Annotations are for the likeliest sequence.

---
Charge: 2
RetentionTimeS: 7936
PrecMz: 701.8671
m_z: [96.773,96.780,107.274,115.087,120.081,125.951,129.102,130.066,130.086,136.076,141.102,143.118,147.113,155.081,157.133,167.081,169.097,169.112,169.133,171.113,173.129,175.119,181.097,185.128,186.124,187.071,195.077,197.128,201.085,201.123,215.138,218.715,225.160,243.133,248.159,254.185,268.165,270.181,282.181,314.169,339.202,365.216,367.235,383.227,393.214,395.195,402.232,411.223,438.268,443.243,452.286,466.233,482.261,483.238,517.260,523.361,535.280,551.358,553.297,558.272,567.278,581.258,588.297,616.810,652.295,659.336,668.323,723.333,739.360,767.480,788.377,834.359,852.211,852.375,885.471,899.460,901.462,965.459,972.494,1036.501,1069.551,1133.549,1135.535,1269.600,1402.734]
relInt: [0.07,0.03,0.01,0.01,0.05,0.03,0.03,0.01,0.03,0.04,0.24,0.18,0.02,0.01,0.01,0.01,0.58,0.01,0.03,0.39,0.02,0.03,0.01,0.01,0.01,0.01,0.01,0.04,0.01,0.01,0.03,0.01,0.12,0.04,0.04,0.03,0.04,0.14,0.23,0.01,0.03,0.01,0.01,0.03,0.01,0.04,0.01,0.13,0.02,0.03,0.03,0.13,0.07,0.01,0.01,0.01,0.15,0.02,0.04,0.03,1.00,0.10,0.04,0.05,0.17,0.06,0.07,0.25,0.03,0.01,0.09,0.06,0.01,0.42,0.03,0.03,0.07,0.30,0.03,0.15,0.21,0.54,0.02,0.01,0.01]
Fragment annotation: 147.113 is y1 +K, 248.159 is y2 +T, 395.195 is y3 +M[+15.9949], 466.233 is y4 +A, 581.258 is y5 +D, 652.295 is y6 +A, 723.333 is y7 +A, 852.375 is y8 +E, 965.459 is y9 +I, 483.238 is y9++, 1036.501 is y10 +A, 1133.549 is y11 +P, 567.278 is y11++, 616.810 is y12++ +V, 171.113 is b2 +GL, 270.181 is b3 +V, 367.235 is b4 +P, 438.268 is b5 +A, 551.358 is b6 +I, 129.102 is y1-H2O, 130.086 is y1-NH3, 402.232 is y4-CH4SO, 517.260 is y5-CH4SO, 588.297 is y6-CH4SO, 659.336 is y7-CH4SO, 788.377 is y8-CH4SO, 834.359 is y8-H2O, 901.462 is y9-CH4SO, 972.494 is y10-CH4SO, 1069.551 is y11-CH4SO, 535.280 is y11-CH4SO++, 558.272 is y11-H2O++, 143.118 is a2, 523.361 is a6, 141.102 is internal PA-CO, 157.133 is internal AI-CO, 169.097 is internal PA, 169.133 is internal VP-CO, 185.128 is internal AI, 187.071 is internal AD, 197.128 is internal VP, 201.085 is internal EA, 215.138 is internal IE-CO, 243.133 is internal IE, 268.165 is internal VPA, 282.181 is internal PAI, 314.169 is internal AIE, 411.223 is internal PAIE, 482.261 is internal PAIEA, 553.297 is internal PAIEAA
Candidate sequences:
  GLVPAIEAADAM[+15.9949]TK: 99%
Modifications: oxidation on M12
Formula: C60H103N15O21S
Calculated mass: 1401.7174 Da
Share of listed intensity explained: 87%
Cleavages seen: 12 of 13

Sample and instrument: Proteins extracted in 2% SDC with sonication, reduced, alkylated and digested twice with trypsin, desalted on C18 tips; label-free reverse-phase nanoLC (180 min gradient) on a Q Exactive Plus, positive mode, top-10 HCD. Conditions of this sample: organism: Synechococcus; treatment: cyanophage infection. Digestion: trypsin. The fragments were produced by HCD.